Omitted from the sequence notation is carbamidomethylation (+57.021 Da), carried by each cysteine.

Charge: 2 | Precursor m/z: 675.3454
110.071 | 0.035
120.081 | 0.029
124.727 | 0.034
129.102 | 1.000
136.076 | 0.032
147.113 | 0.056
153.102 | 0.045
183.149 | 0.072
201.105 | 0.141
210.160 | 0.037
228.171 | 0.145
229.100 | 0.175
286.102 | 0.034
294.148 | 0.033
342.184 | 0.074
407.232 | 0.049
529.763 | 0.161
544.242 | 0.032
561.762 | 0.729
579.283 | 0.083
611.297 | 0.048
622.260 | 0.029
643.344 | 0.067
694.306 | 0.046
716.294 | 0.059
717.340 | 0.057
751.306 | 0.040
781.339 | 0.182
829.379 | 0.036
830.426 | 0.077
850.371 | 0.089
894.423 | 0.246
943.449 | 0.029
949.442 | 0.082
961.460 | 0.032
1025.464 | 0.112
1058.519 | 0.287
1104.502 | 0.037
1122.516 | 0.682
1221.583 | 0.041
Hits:
1) KVPMLSDGDLM[Oxidation]K | 0.99
Elemental formula: C57H100N14O19S2; Monoisotopic mass: 1348.6731 Da; Matched intensity: 88%; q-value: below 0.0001; Measured neutral mass: 1348.676 Da
Labelled peaks: 129.10: y1-H2O, 147.11: y1, 201.11: int(PM-CO), 210.16: b2-H2O, 228.17: b2, 229.10: int(PM), 294.15: y2, 342.18: int(PML), 407.23: y3, 529.76: y10-CH4SO^2+, 544.24: int(PMLSD), 561.76: y10^2+, 579.28: y5, 611.30: y11^2+, 643.34: prec-CH4SO^2+, 694.31: y6, 717.34: y7-CH4SO, 781.34: y7, 830.43: y8-CH4SO, 894.42: y8, 943.45: b9, 961.46: y9-CH4SO, 1025.46: y9, 1058.52: y10-CH4SO, 1104.50: y10-H2O, 1122.52: y10, 1221.58: y11
Likely co-fragmented peptide: DTSVVVEMDNSR, charge 2, m/z 676.31; its peaks: 622.26: y5, 751.31: y6, 850.37: y7, 949.44: y8

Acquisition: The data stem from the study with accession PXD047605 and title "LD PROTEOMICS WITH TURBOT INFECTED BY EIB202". The sample was prepared from Scophthalmus maximus. Recorded for this sample: material: liver lipid droplets; time: 48 hours post-injection; treatment: PBS injection (control). enzyme=trypsin. The fragmentation method was HCD, and the measurements were made on Q Exactive HF.